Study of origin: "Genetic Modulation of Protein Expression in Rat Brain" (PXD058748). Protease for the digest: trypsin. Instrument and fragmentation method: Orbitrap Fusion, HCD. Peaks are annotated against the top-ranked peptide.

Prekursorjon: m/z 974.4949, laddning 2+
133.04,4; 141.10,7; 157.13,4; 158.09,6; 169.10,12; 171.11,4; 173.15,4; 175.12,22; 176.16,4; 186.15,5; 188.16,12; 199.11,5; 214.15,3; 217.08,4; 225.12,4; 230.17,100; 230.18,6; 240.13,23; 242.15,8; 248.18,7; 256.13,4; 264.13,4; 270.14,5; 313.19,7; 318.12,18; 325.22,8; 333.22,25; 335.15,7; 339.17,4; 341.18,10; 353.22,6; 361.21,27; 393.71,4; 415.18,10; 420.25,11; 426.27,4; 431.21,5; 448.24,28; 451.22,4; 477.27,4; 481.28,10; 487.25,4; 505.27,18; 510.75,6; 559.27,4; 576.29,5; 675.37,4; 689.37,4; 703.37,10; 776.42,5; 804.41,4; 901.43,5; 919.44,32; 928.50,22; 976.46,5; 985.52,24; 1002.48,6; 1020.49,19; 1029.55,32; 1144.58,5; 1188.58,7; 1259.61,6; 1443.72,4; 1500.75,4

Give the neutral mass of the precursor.
Take the m/z, subtract 1.00728, multiply what remains by 2, and you get 1946.975 Da.

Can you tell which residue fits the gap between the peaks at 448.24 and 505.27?
The step is 57.03; glycine (G) has residue mass 57.02 and matches it.

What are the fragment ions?
* 175.12 = y1
* 335.15 = y2
* 576.29 = y4
* 689.37 = y5
* 928.50 = y8
* 1029.55 = y9
* 1144.58 = y10
* 1443.72 = y13
* 361.21 = b1
* 448.24 = b2
* 505.27 = b3
* 703.37 = b5
* 804.41 = b6
* 919.44 = b7
* 1020.49 = b8
* 1188.58 = b10
* 1259.61 = b11
* 1500.75 = b13
* 158.09 = y1-NH3
* 318.12 = y2-NH3
* 431.21 = y3-NH3
* 559.27 = y4-NH3
* 487.25 = b3-H2O
* 901.43 = b7-H2O
* 1002.48 = b8-H2O
* 333.22 = a1
* 420.25 = a2
* 477.27 = a3
* 675.37 = a5
* 776.42 = a6
* 141.10 = internal PA-CO
* 169.10 = internal PA
* 171.11 = internal PT-CO
* 199.11 = internal PT
* 214.15 = internal IQ-CO
* 217.08 = internal TD
* 240.13 = internal PAA
* 242.15 = internal IQ
* 256.13 = internal GPT
* 270.14 = internal TPA
* 313.19 = internal AIQ
* 341.18 = internal TPAA
* 353.22 = internal PAAI
* 415.18 = internal PTTD
* 426.27 = internal AIQI
* 481.28 = internal PAAIQ
* 133.04 = imm. C(cam)
* 230.17 = whole tag

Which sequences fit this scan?
(tmt)-MSGPTTDTPAAIQIC(cam)R (confidence 99%)

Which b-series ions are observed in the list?
b1, b2, b3, b5, b6, b7, b8, b10, b11 and b13.

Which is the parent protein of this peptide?
Isoform 1 of Cytosolic acyl coenzyme A thioester hydrolase (Acot7, Q64559-1), residues 1 to 16 (not unique: other genes encoding it, 1).

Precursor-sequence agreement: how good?
The calculated m/z is 974.4951, so the error is -0.2 ppm.